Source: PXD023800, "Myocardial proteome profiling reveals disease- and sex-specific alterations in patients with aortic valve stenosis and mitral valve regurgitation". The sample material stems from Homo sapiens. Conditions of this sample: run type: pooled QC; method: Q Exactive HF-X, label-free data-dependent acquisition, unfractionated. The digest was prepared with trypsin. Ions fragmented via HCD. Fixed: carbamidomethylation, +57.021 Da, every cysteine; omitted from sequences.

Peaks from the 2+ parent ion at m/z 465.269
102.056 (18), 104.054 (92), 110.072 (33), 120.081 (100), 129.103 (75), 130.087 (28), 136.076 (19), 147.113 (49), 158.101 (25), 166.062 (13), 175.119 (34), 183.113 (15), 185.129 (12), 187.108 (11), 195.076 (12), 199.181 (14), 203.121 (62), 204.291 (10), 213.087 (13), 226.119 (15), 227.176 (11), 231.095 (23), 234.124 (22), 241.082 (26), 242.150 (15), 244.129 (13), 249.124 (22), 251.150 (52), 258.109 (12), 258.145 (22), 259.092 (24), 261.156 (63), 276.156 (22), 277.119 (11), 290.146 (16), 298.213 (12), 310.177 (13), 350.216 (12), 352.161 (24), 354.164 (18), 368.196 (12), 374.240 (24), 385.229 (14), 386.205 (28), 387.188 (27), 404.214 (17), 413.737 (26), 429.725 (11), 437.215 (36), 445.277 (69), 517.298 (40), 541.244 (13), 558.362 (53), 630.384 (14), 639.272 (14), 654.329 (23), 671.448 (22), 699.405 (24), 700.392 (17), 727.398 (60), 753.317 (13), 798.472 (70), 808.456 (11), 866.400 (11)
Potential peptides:
#1 EEILAINK (prob. 99%)
Mods: none | Formula: C41H72N10O14 | Monoisotopic mass: 928.5229 Da | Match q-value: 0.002 | Organism: Homo sapiens
Peak labels: 102.06 [a1], 129.10 [y1-H2O], 130.09 [y1-NH3], 147.11 [y1], 231.10 [a2], 241.08 [b2-H2O], 244.13 [y2-NH3], 259.09 [b2], 261.16 [y2], 298.21 [int(ILA)], 354.16 [b3-H2O], 374.24 [y3], 445.28 [y4], 558.36 [y5], 671.45 [y6]